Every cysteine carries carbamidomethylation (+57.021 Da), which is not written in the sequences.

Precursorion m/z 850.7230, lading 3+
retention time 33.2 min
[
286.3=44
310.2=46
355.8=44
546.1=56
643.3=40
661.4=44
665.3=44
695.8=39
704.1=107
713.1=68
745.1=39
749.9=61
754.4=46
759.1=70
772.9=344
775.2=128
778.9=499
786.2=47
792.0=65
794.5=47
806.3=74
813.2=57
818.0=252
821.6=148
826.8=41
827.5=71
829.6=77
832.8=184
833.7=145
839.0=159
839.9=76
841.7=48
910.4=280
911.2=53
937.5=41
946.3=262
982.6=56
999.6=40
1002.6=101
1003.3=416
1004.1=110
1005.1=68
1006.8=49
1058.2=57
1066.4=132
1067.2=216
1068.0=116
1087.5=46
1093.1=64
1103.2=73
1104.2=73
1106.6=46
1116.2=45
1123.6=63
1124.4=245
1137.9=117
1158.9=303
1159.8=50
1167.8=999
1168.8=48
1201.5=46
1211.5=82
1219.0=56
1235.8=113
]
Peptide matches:
1. SESNQNAIASFSLNGHQYEYYK [99%]
Modifications: none; Precursor mass error: +0.5 ppm; Backbone bonds with an ion: 11 of 21; Species: Trichococcus patagoniensis; Measured neutral mass: 2549.147 Da; Order not fixed by the main ion series: S1-E2, I8-S10, F11-L13, G15-H16, Q17-Y20, Y21-K22
Marked peaks: 310.2: y2 | 643.3: b6-17 | 772.9: y20-18^3 | 775.2: y12^2 | 778.9: y20^3 | 829.6: b16^2 | 910.4: y15^2 | 946.3: y16^2 | 1002.6: b10 | 1003.3: y17^2 | 1067.2: y18^2 | 1087.5: y8 | 1124.4: y19^2 | 1167.8: y20^2 | 1201.5: y9

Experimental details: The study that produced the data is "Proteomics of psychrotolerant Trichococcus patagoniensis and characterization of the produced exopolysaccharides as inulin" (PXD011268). The biological material was derived from Trichococcus patagoniensis. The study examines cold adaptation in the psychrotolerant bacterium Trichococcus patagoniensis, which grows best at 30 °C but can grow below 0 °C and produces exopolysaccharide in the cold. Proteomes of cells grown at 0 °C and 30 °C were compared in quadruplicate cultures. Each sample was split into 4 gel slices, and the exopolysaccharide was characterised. Recorded for this sample: strain: DSM 18806T; material: cells; treatment: growth at 30 °C; extract: French press lysate, in-gel tryptic digest; fraction: gel slice a. Proteolytic enzyme: trypsin. Spectra were recorded on LTQ Orbitrap using CID fragmentation. Fragments were measured at unit resolution, so match them within 0.5 m/z.